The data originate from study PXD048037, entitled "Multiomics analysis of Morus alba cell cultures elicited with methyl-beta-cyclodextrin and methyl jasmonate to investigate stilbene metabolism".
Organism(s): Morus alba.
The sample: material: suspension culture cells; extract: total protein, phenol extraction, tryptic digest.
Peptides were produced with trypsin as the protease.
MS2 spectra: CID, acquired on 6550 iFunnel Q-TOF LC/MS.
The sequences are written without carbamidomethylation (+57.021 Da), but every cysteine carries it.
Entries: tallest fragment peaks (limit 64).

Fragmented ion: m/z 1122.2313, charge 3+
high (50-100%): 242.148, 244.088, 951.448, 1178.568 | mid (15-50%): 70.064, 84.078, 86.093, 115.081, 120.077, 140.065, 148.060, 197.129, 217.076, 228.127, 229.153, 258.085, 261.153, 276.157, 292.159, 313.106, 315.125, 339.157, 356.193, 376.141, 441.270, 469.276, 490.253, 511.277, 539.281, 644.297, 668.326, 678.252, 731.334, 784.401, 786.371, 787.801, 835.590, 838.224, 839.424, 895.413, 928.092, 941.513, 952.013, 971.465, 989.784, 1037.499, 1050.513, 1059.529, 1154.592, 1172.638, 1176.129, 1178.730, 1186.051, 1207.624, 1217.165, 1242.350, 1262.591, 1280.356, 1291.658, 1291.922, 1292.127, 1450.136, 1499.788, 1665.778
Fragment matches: 276.16 (y2 +EK), 490.25 (y4 +DV), 951.45 (y8), 1050.51 (y9 +V), 1178.57 (y10 +Q), 1291.66 (y11 +L), 1665.78 (y14 +DQM), 242.15 (b3 +GAL), 356.19 (b4 +N), 469.28 (b5 +L), 1059.53 (b10), 1172.64 (b11 +L), 1499.79 (b14 +VLD), 539.28 (b6-NH3), 668.33 (b7-NH3), 441.27 (LVLD internal)
Leading candidate: GALNLSEVQFLVLDEADQMLQVGFQEDVEK
Posterior probability: 90%
Alternatives: nothing close
Molecular formula: C148H234N36O51S | Cleavages seen: 13 of 29 | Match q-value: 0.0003 | From protein: DEAD-box ATP-dependent RNA helicase 53 (L484_017721, W9T057) | Protein positions: 242-271